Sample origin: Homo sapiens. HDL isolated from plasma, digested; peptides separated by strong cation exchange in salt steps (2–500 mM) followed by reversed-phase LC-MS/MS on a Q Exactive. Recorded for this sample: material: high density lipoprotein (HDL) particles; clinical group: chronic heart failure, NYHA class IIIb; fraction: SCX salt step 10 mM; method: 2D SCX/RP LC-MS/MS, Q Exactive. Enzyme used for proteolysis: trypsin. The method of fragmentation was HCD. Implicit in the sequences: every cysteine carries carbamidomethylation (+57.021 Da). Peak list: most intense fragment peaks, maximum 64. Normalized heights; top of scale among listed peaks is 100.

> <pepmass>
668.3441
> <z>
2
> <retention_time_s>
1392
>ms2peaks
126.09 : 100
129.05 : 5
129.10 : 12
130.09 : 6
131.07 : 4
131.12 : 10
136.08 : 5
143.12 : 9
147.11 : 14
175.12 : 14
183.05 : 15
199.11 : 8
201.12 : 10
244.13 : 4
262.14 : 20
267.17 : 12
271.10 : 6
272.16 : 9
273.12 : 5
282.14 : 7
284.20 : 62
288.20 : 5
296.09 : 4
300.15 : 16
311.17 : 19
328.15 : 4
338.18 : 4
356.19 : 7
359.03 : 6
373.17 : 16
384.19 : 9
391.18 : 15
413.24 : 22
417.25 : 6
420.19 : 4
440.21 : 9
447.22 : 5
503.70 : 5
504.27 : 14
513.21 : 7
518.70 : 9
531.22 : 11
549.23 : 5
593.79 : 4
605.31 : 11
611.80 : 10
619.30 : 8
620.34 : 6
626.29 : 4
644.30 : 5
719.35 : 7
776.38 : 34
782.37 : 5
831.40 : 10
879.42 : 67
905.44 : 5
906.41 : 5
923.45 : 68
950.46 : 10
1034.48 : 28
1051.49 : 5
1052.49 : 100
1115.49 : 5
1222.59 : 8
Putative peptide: (ac)-LKEFGNTLEDK
Match confidence: 60%
Alternatives: LK(ac)EFGNTLEDK (prob. 40%)
From protein: Apolipoprotein C-I (APOC1, P02654)
Species: Homo sapiens
Explained peaks, taking the likeliest candidate: y1-H2O at 129.10, y1-NH3 at 130.09, y1 at 147.11, y2-H2O at 244.13, y2 at 262.14, b2-NH3 at 267.17, int GNT at 273.12, b2 at 284.20, y3-H2O at 373.17, y3 at 391.18, b3 at 413.24, int FGNT at 420.19, y4 at 504.27, y5 at 605.31, y6 at 719.35, y7 at 776.38, y8-H2O at 905.44, y8-NH3 at 906.41, y8 at 923.45, y9-H2O at 1034.48, y9 at 1052.49